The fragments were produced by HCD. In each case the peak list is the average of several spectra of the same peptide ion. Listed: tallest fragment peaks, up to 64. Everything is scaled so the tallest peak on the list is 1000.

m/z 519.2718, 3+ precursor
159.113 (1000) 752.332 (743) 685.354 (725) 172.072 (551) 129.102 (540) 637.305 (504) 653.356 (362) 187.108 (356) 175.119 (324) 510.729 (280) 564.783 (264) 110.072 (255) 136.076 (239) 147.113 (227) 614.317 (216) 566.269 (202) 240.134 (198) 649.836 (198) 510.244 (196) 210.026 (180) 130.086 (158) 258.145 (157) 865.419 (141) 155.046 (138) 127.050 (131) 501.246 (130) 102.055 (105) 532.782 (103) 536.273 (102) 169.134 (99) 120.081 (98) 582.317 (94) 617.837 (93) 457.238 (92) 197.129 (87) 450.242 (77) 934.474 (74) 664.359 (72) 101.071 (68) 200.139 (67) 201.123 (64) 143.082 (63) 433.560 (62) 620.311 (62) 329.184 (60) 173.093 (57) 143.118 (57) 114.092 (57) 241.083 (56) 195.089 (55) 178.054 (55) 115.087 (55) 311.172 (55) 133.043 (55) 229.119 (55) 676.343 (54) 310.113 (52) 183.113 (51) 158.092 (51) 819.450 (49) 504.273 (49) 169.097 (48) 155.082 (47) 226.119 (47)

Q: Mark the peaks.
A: immonium Q (101.071), immonium H (110.072), y1-NH3 (158.092), a2 (159.113), b2-H2O (169.097), y1 (175.119), b2 (187.108), b3-H2O (240.134), b3 (258.145), int GHD (310.113), b4-H2O (311.172), b4 (329.184), y12^3 (433.560), y13^3 (457.238), y9-CH4SO^2 (504.273), b11^2 (532.782), y9^2 (536.273), y10^2 (564.783), y11-CH4SO^2 (582.317), y11^2 (614.317), y12-CH4SO^2 (617.837), y12^2 (649.836), y13-CH4SO^2 (653.356), y13-H2O^2 (676.343), y13^2 (685.354), y7 (819.450), y8 (934.474)

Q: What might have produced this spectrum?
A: SVAAVGHDAKQM(ox)LGR
Estimated confidence: secure
Lower-ranked matches: -